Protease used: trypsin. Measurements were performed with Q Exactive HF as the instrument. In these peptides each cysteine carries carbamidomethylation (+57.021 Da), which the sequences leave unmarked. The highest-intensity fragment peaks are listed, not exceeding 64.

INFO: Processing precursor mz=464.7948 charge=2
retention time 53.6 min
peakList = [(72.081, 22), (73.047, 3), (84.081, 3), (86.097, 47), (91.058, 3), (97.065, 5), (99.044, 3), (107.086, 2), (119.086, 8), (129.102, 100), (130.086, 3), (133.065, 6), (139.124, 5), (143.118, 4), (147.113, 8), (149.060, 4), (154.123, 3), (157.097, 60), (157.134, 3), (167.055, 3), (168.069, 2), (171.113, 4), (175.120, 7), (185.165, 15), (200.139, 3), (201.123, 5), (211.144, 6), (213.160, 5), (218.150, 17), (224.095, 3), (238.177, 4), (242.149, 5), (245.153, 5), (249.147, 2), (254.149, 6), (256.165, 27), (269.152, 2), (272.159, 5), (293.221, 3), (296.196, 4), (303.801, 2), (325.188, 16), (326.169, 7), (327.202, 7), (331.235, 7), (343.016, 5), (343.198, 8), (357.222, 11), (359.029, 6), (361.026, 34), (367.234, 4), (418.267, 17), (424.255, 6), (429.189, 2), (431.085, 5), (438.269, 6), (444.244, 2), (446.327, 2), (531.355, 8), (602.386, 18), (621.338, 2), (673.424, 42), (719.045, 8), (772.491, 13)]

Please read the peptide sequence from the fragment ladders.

A neutral mass of 927.575 Da follows from the precursor at m/z 464.7948 with charge 2+.

y series, C-terminal residue first, counted from water plus a proton (19.018):
y1 147.113: +128.095 = K
y2 218.150: +71.037 = A
y3 331.235: +113.085 = L/I
y4 418.267: +87.032 = S
y5 531.355: +113.088 = L/I
y6 602.386: +71.031 = A
y7 673.424: +71.038 = A
y8 772.491: +99.067 = V
Subtract the last y ion from the whole peptide (MH+): 156.09 = perhaps R, or G + V (order unknown)

b series, reading in from the N-terminus, initial value a proton (1.007):
b? 157.097: +156.090 = perhaps R, or G + V (order unknown)
b? 256.165: +99.068 = V
b? 327.202: +71.037 = A

Combined: [156.090 Da]VAALSLAK. These steps give only the mass of each gap. I and L are not distinguished.

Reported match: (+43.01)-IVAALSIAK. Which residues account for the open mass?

- (+43.01)-I: calculated 156.090, observed 156.090
The whole peptide comes to 927.575 Da, against 927.575 measured.

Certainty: 90%
Peak labels:
ion	m/z
a_1	129.102
b_1	157.097
Imm-L/I	86.097
y_7	673.424
b_2	256.165
Imm-V	72.081
y_6	602.386
y_4	418.267
y_2	218.150
y_8	772.491
y_5	531.355
internal AALS	343.198
y_1	147.113
b_3	327.202
y_3	331.235
internal ALS-H2O	254.149
internal VAA	242.149
y_2-NH3	201.123
internal ALS	272.159
internal VA	171.113
internal VA-CO	143.118
Imm-K-NH3	84.081
y_2-H2O	200.139
y_1-NH3	130.086